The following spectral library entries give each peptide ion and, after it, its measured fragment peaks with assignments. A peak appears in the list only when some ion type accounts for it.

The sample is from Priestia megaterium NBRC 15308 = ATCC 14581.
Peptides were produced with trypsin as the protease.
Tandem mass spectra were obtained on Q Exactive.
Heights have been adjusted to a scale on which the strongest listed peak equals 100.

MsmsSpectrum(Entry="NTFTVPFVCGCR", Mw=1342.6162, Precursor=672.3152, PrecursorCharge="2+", ions=[(120.081, 99, "Imm-F"), (158.093, 6, "y1-NH3"), (175.119, 24, "y1"), (188.103, 40, "a2"), (197.128, 6, "internal-VP"), (198.087, 16, "b2-H2O"), (199.071, 7, "b2-NH3"), (201.123, 5, "internal-TV"), (216.098, 49, "b2"), (217.133, 9, "internal-PF-CO"), (221.128, 8, "internal-TF-CO"), (231.113, 20, "internal-TF-H2O"), (245.128, 21, "internal-PF"), (249.123, 13, "internal-TF"), (344.196, 5, "internal-VPF"), (345.155, 9, "b3-H2O"), (363.164, 8, "b3"), (438.158, 4, "y4"), (446.201, 24, "b4-H2O"), (537.227, 4, "y5"), (684.293, 5, "y6"), (764.320, 4, "y7-NH3"), (781.346, 100, "y7"), (880.414, 11, "y8"), (981.465, 15, "y9")])
Certainty: secure

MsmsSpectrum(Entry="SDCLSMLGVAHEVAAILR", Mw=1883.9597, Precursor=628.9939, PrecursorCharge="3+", ions=[(143.081, 10, "internal-AA"), (158.092, 4, "y1-NH3"), (175.071, 32, "a2"), (175.119, 28, "y1"), (181.108, 5, "internal-AH-CO"), (183.113, 4, "internal-LS-H2O"), (189.105, 17, "internal-CL-CO"), (191.085, 10, "internal-SM-CO"), (201.123, 20, "internal-LS"), (203.066, 79, "b2"), (209.103, 20, "internal-AH"), (217.101, 6, "internal-CL"), (217.136, 7, "internal-ML-CO"), (219.044, 8, "internal-DC"), (219.079, 15, "internal-SM"), (245.132, 6, "internal-ML"), (249.098, 6, "internal-HE-H2O"), (267.108, 9, "internal-HE"), (270.181, 6, "internal-LGV"), (271.176, 7, "y2-NH3"), (286.122, 13, "internal-CLS-H2O"), (288.064, 7, "b3-H2O"), (288.203, 16, "y2"), (302.153, 8, "internal-MLG"), (304.133, 8, "internal-CLS"), (306.075, 53, "b3"), (338.145, 11, "internal-AHE"), (365.192, 4, "internal-GVAH"), (389.183, 5, "internal-SMLG"), (401.287, 5, "y3"), (437.215, 6, "internal-VAHE"), (472.323, 11, "y4"), (543.360, 29, "y5"), (624.875, 8, "y12++"), (642.429, 61, "y6"), (733.906, 7, "y14++"), (753.456, 7, "y7-H2O"), (771.472, 70, "y7"), (908.530, 100, "y8"), (979.568, 88, "y9"), (1078.639, 11, "y10"), (1135.657, 64, "y11"), (1248.751, 5, "y12"), (1379.780, 6, "y13")])
Certainty: secure

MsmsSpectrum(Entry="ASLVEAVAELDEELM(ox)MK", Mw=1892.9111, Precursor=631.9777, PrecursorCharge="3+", ions=[(131.081, 17, "a2"), (147.113, 50, "y1"), (159.076, 9, "b2"), (254.150, 100, "b3-H2O"), (272.160, 20, "b3"), (278.153, 47, "y2"), (282.144, 26, "internal-VEA-H2O"), (300.155, 48, "internal-VEA"), (314.172, 10, "internal-AEL"), (343.233, 9, "a4"), (361.190, 43, "y3-CH4SO"), (371.231, 12, "b4"), (374.119, 30, "internal-DEE"), (425.189, 42, "y3"), (474.275, 45, "y4-CH4SO"), (482.262, 45, "b5-H2O"), (538.271, 42, "y4"), (553.298, 44, "b6-H2O"), (571.311, 11, "b6"), (603.315, 23, "y5-CH4SO"), (667.314, 40, "y5"), (732.361, 28, "y6-CH4SO"), (796.357, 35, "y6"), (847.383, 48, "y7-CH4SO"), (911.386, 47, "y7"), (960.472, 19, "y8-CH4SO")])
Certainty: probable

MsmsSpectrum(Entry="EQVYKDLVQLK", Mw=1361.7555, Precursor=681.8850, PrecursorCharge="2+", ions=[(101.071, 13, "Imm-Q"), (102.055, 6, "a1"), (129.102, 99, "y1-H2O"), (130.086, 40, "y1-NH3"), (136.076, 37, "Imm-Y"), (147.113, 38, "y1"), (228.134, 11, "internal-QV"), (229.118, 10, "internal-DL"), (240.097, 100, "b2-H2O"), (241.081, 8, "b2-NH3"), (258.109, 50, "b2"), (260.197, 14, "y2"), (328.186, 6, "internal-DLV"), (339.164, 37, "b3-H2O"), (357.176, 7, "b3"), (370.245, 14, "y3-H2O"), (371.229, 16, "y3-NH3"), (388.254, 9, "y3"), (487.323, 17, "y4"), (600.407, 14, "y5"), (715.436, 18, "y6"), (843.526, 13, "y7")])
Certainty: secure